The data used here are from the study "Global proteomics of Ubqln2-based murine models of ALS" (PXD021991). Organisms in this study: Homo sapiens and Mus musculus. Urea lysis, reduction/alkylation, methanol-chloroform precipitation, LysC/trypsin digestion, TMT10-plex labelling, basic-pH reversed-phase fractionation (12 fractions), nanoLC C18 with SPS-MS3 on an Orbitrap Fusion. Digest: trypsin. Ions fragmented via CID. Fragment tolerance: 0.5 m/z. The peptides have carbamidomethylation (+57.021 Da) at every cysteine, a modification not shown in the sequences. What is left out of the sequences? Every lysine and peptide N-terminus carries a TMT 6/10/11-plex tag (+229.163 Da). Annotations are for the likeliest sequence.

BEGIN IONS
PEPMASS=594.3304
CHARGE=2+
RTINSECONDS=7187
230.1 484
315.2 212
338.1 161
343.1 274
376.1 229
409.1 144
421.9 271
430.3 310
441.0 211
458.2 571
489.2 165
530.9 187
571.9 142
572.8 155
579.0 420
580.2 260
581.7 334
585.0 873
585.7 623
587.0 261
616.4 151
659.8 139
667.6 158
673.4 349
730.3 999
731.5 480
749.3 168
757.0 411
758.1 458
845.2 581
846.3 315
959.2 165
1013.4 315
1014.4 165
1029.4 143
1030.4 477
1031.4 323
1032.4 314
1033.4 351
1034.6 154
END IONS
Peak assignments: y3 (458.2), y5 (758.1), y6 (845.2), b1 (343.1), b3 (616.4), b4 (730.3), b6 (1013.4), y3-17 (441.0), a1 (315.2), precursor-18^2 (585.0), b4+i (731.5), y6+i (846.3), b6+i (1014.4)
Leading candidate: ISWNPWR
Est. probability: 98%
Close rivals: none
Modifications: only the fixed ones | Intensity explained: 43% | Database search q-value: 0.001 | Observed mass: 1186.646 Da | Stretches of unproven order: P5-W6